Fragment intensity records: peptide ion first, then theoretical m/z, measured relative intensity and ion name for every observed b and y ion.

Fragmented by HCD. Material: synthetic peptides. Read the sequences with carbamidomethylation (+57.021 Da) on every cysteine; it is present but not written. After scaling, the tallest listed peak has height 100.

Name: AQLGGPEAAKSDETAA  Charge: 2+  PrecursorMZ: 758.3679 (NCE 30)
161.092=14.0 "y(2)",200.103=100.0 "b(2)",262.140=5.0 "y(3)",313.187=16.0 "b(3)",370.208=6.0 "b(4)",427.230=6.0 "b(5)",658.820=4.0 "y(14)++",678.326=6.0 "b(14)++"
713.844=8.0 "b(15)++",721.336=12.0 "y(7)",724.362=5.0 "b(8)",792.373=10.0 "y(8)",795.400=4.0 "b(9)",863.411=10.0 "y(9)",1089.506=20.0 "y(11)",1125.553=4.0 "b(12)"
1146.527=13.0 "y(12)",1203.549=32.0 "y(13)",1316.633=17.0 "y(14)"

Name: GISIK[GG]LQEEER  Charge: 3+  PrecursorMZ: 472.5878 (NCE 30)
171.113=39.0 "b(2)",175.119=22.0 "y(1)",258.145=18.0 "b(3)",304.162=30.0 "y(2)",371.229=5.0 "b(4)",433.204=24.0 "y(3)",523.267=80.0 "y(7)++",562.247=67.0 "y(4)"
579.809=16.0 "y(8)++",623.325=24.0 "y(9)++",690.305=78.0 "y(5)",803.389=100.0 "y(6)",1045.527=50.0 "y(7)"

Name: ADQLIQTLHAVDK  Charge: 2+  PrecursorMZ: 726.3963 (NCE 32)
147.113=13.0 "y(1)",187.071=17.0 "b(2)",262.140=26.0 "y(2)",315.130=100.0 "b(3)",361.208=11.0 "y(3)",428.214=56.0 "b(4)",432.245=22.0 "y(4)",456.251=1.0 "y(8)++"
512.793=3.0 "y(9)++",541.298=11.0 "b(5)",569.304=33.0 "y(5)",633.364=8.0 "y(11)++",669.357=3.0 "b(6)",682.388=14.0 "y(6)",690.878=4.0 "y(12)++",770.404=2.0 "b(7)"
783.436=36.0 "y(7)",883.488=2.0 "b(8)",911.495=57.0 "y(8)",1020.547=5.0 "b(9)",1024.579=63.0 "y(9)",1091.584=5.0 "b(10)",1137.663=21.0 "y(10)",1190.653=5.0 "b(11)"
1305.680=3.0 "b(12)"

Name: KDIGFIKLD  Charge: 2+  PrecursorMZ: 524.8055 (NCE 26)
134.045=5.1 "y(1)",244.129=33.3 "b(2)",247.129=70.5 "y(2)",357.213=30.8 "b(3)",375.224=43.6 "y(3)",401.745=3.8 "b(7)++",414.235=3.8 "b(4)",458.287=100.0 "b(8)++"
488.308=23.1 "y(4)",561.303=26.9 "b(5)",635.376=9.0 "y(5)",674.387=87.2 "b(6)",692.398=53.9 "y(6)",802.482=91.0 "b(7)",805.482=55.1 "y(7)",920.509=84.7 "y(8)"

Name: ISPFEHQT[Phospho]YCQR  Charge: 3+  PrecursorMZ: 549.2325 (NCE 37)
175.119=54.0 "y(1)",201.123=45.0 "b(2)",303.178=15.0 "y(2)",463.208=42.0 "y(3)",536.705=12.0 "y(7)++",626.271=100.0 "y(4)",839.405=6.0 "b(7)"

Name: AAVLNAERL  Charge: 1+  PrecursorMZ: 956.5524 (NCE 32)
242.150=81.2 "b(3)",288.203=100.0 "y(2)",355.234=25.0 "b(4)",417.246=12.5 "y(3)",469.277=25.0 "b(5)",488.283=25.0 "y(4)",540.314=37.5 "b(6)",715.410=12.5 "y(6)"
825.458=75.0 "b(8)"